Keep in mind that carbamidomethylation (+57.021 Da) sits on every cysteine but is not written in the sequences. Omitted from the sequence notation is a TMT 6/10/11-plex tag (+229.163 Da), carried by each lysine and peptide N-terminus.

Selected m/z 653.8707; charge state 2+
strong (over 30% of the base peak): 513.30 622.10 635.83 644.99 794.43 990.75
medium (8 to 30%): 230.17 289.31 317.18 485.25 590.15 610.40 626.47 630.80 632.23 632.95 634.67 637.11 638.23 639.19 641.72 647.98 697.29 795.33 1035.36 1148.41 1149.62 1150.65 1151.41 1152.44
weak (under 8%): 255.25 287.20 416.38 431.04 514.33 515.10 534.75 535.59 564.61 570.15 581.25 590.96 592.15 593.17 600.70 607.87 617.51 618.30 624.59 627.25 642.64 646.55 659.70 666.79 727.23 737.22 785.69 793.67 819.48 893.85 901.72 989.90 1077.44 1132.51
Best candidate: SPVPSPPGSPR [99%]
Mods: only the fixed ones | Theoretical neutral mass: 1305.7244 Da | Intensity explained: 42% | Bond coverage: 4 of 10 | Precursor neutral mass: 1305.727 Da
Fragment annotation:
| m/z | ion |
|---|---|
| 990.75 | y10 |
| 644.99 | parent-H2O++ |
| 794.43 | y8 |
| 513.30 | y5 or b3 |
| 317.18 | b1 |
| 485.25 | a3 |
| 697.29 | y7 |
| 610.40 | b4 or y6 |
| 795.33 | y8 isotope |
| 289.31 | a1 |
| 1132.51 | b10 |

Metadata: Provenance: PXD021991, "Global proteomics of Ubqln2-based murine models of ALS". Species listed for the study: Homo sapiens and Mus musculus. Sample details: material: hippocampus; tmt channels: Ubqln2 knockout and wild type littermates mixed; method: TMT10-plex SPS-MS3, Orbitrap Fusion; fraction: 3. Proteins were digested with trypsin. Acquired with CID fragmentation. Fragments were measured at unit resolution, so match them within 0.5 m/z.